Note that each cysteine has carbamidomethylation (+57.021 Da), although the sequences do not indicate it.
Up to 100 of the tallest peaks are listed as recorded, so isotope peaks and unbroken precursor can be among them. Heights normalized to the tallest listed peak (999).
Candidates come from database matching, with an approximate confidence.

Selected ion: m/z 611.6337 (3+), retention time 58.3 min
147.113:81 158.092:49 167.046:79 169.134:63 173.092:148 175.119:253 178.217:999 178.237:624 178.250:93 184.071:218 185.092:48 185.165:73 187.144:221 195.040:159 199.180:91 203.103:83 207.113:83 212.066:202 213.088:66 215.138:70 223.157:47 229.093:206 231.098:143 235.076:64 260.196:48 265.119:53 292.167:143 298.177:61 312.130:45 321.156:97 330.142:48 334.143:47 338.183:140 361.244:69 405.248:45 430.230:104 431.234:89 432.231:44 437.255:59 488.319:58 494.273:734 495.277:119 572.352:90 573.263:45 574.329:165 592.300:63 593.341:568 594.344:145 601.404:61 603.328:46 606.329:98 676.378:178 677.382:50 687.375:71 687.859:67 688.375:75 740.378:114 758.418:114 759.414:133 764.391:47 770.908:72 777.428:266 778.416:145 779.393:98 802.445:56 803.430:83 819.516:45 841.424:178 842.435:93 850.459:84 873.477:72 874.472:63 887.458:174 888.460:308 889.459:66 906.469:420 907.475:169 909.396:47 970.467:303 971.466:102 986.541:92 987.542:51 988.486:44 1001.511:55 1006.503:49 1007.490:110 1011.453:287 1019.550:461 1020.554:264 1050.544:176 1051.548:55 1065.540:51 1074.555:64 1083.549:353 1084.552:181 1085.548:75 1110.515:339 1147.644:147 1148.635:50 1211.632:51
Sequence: NNTEYKLETM(+15.99)VGVYR
Reliability: 0.99
Theoretical neutral mass: 1831.8774 Da
Precursor error: +1.0 ppm
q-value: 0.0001
Observed mass: 1831.879 Da
Residues the ladder does not order: none
Explained peaks: 158.092 y1-NH3 | 175.119 y1 | 212.066 b2-NH3 | 229.093 b2 | 312.130 b3-H2O | 321.156 y2-NH3 | 330.142 b3 | 338.183 y2 | 405.248 internal-YKL | 437.255 y3 | 494.273 y4 | 495.277 y4+i | 574.329 y10-CH4SO²⁺ | 593.341 y5 | 594.344 y5+i | 606.329 y10²⁺ | 676.378 y6-CH4SO | 677.382 y6-CH4SO+i | 687.859 y11²⁺ | 740.378 y6 | 777.428 y7-CH4SO | 841.424 y7 | 842.435 y7+i | 906.469 y8-CH4SO | 907.475 y8-CH4SO+i | 970.467 y8 | 971.466 y8+i | 1019.550 y9-CH4SO | 1020.554 y9-CH4SO+i | 1065.540 y9-H2O | 1083.549 y9 | 1084.552 y9+i | 1085.548 y9+2i | 1147.644 y10-CH4SO

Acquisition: Species sampled: Arabidopsis thaliana. Peptides were generated by digestion with trypsin. Fragment ions were generated by HCD.